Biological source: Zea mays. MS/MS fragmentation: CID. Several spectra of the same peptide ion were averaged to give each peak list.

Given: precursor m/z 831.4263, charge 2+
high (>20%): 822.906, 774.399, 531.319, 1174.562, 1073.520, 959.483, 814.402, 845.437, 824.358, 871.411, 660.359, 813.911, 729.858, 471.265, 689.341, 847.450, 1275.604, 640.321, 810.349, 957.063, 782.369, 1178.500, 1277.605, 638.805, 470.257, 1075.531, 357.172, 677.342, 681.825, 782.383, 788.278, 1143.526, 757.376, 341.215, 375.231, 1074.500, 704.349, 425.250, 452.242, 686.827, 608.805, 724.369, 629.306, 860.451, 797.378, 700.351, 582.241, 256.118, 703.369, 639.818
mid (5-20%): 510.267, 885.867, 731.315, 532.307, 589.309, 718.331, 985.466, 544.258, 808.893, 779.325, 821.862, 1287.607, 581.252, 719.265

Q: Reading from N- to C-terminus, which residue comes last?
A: Arginine, R.

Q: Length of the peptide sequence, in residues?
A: A total of 16 residues.

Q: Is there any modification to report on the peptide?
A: No modifications to list.

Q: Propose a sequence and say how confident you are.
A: VSSITTNNANEGVSIR
Estimated confidence: near certain

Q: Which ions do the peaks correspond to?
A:
ion	m/z
y(3)	375.231
y(5)	531.319
y(6)	660.359
y(7)	774.399
y(8)	845.437
y(9)	959.483
y(10)	1073.520
y(11)	1174.562
y(12)	1275.604
b(6)	589.309
b(13)	1287.607
y(7)-NH3	757.376
y(12)-H2O(2+)	629.306
y(14)-NH3(2+)	729.858
b(5)-H2O	470.257
b(9)-NH3	871.411
prec-NH3(2+)	822.906

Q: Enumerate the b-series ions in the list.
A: b6 and b13.

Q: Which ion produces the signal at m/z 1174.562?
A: Assignment for m/z 1174.562: y(11), i.e. the last 11 residues (TNNANEGVSIR), charge 1+.

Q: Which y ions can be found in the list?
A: y3, y5, y6, y7, y8, y9, y10, y11 and y12.